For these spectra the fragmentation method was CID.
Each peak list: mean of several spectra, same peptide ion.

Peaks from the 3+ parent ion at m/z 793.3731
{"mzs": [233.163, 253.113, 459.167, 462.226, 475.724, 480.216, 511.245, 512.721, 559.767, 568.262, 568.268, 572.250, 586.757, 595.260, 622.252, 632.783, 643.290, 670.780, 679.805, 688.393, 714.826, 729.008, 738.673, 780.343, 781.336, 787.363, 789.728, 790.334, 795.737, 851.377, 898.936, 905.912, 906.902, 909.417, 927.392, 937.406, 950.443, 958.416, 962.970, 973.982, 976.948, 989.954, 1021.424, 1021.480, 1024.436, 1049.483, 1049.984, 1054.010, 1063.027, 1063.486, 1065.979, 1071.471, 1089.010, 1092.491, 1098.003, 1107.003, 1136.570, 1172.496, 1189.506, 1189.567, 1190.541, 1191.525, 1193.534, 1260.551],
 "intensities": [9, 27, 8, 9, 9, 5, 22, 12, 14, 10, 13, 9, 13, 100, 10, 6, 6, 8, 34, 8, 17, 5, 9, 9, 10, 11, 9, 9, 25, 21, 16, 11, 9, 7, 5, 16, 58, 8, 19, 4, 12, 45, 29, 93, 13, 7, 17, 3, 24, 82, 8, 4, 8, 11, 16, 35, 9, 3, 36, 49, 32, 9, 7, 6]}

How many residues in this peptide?
24 residues in total.

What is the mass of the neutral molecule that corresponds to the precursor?
First m/z − 1.00728, then × 3: 2377.097 Da.

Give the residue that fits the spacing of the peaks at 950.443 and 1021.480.
The step is 71.037; alanine (A) has residue mass 71.037 and matches it.

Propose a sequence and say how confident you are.
[Acetyl]-ATDELAHAVAPAPAGGDHSPAFSF
Certainty: confident
Could also be: none in contention

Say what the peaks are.
253.11 y2, 459.17 b4, 475.72 b9^2+, 511.25 b10^2+, 559.77 b11^2+, 568.27 y5, 572.25 b5, 595.26 y12^2+, 643.29 b6, 714.83 y15^2+, 780.34 b7, 787.36 precursor-18^3+, 851.38 b8, 905.91 b19^2+, 950.44 b9, 989.95 b21^2+, 1021.42 y10, 1021.48 b10, 1063.49 b22^2+, 1098.00 b23-18^2+, 1107.00 b23^2+, 1189.51 y12, 1189.57 b12, 1260.55 y13

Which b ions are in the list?
b4, b5, b6, b7, b8, b9, b10, b11, b12, b19, b21, b22 and b23.

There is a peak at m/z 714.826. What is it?
m/z 714.826 corresponds to y15^2+, i.e. the last 15 residues (APAPAGGDHSPAFSF), charge 2+.

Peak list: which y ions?
y2, y5, y10, y12, y13 and y15.